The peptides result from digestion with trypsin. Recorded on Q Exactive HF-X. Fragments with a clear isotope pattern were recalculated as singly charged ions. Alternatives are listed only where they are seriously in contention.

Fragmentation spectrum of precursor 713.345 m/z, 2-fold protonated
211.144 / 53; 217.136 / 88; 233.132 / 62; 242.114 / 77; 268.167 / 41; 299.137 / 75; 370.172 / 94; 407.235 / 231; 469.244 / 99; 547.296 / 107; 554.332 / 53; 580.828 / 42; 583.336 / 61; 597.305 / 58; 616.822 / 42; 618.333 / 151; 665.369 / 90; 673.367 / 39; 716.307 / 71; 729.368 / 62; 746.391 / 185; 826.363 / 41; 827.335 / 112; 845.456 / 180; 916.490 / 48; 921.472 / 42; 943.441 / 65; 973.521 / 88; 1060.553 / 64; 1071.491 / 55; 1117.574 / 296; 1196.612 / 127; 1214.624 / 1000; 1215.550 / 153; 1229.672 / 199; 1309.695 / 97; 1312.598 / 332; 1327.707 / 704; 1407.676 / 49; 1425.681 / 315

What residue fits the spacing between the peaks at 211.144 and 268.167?
The difference is 57.023, which corresponds to glycine (G), residue mass 57.021.

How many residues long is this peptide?
Number of residues: 14.

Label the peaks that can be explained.
- y13-H3PO4, 1214.624
- y13, 1312.598
- precursor, 1425.681
- y12-H3PO4, 1117.574
- y3, 407.235
- y7-H3PO4, 746.391
- y8-H3PO4, 845.456
- y12, 1215.550
- y6-H3PO4, 618.333
- y7-NH3, 827.335
- y5-H3PO4, 547.296
- int. PGSGAV, 469.244
- int. PGSGA, 370.172
- y10-H3PO4, 973.521
- int. PGS, 242.114
- int. PGSG, 299.137
- y6, 716.307
- y8, 943.441
- y11-H3PO4, 1060.553
- y10, 1071.491
- b2, 211.144
- y9-H3PO4, 916.490
- b11-H3PO4, 921.472
- b3, 268.167
- y7-H2O, 826.363

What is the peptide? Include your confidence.
LPGSGAVQAAS[Phospho]PER[Label:13C(6)]
Estimated confidence: 0.99
Close rivals: nothing close